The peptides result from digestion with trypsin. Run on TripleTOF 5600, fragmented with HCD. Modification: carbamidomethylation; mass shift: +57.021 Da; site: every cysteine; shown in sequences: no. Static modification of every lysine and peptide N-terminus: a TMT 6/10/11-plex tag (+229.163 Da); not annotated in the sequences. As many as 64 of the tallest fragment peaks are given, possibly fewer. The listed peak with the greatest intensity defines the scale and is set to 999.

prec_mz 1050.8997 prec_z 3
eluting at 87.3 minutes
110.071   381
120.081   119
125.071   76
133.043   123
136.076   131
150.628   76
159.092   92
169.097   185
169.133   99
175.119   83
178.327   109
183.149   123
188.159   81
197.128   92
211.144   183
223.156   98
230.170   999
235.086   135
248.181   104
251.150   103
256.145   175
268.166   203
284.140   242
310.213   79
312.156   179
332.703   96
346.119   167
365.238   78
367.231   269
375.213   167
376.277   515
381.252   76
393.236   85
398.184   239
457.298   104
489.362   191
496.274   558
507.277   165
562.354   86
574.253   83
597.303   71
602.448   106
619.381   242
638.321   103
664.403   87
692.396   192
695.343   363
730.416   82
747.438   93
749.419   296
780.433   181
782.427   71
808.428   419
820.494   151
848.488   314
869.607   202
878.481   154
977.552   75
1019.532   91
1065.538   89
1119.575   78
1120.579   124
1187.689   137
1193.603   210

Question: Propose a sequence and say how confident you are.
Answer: HEPVGVCGQIIPWNFPLVMQGWK
Assignment confidence: very high, 99%

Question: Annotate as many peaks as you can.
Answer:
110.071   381 [imm H]
120.081   119 [imm F]
125.071   76 [none]
133.043   123 [imm C(cam)]
136.076   131 [none]
150.628   76 [none]
159.092   92 [imm W]
169.097   185 [none]
169.133   99 [none]
175.119   83 [none]
178.327   109 [none]
183.149   123 [none]
188.159   81 [none]
197.128   92 [none]
211.144   183 [none]
223.156   98 [none]
230.170   999 [tag ion]
235.086   135 [none]
248.181   104 [none]
251.150   103 [none]
256.145   175 [none]
268.166   203 [none]
284.140   242 [none]
310.213   79 [int. PLV]
312.156   179 [none]
332.703   96 [none]
346.119   167 [int. CGQ]
365.238   78 [none]
367.231   269 [b1]
375.213   167 [b5^2]
376.277   515 [y1]
381.252   76 [none]
393.236   85 [none]
398.184   239 [int. PWN]
457.298   104 [none]
489.362   191 [none]
496.274   558 [b2]
507.277   165 [none]
562.354   86 [y2]
574.253   83 [none]
597.303   71 [b9^2]
602.448   106 [none]
619.381   242 [y3]
638.321   103 [none]
664.403   87 [a4]
692.396   192 [b4]
695.343   363 [none]
730.416   82 [y4-NH3]
747.438   93 [y4]
749.419   296 [b5]
780.433   181 [none]
782.427   71 [none]
808.428   419 [none]
820.494   151 [a6]
848.488   314 [b6]
869.607   202 [none]
878.481   154 [y5]
977.552   75 [y6]
1019.532   91 [none]
1065.538   89 [b8]
1119.575   78 [none]
1120.579   124 [none]
1187.689   137 [y8]
1193.603   210 [b9]
Probably mixed in: YNMGLPVDFDQYNELHLPAVILK/3 at m/z 1049.90, with y2 489.362, b2 507.277, y3 602.448, b3 638.321, b4 695.343, b5 808.428, y6 869.607, b8 1119.575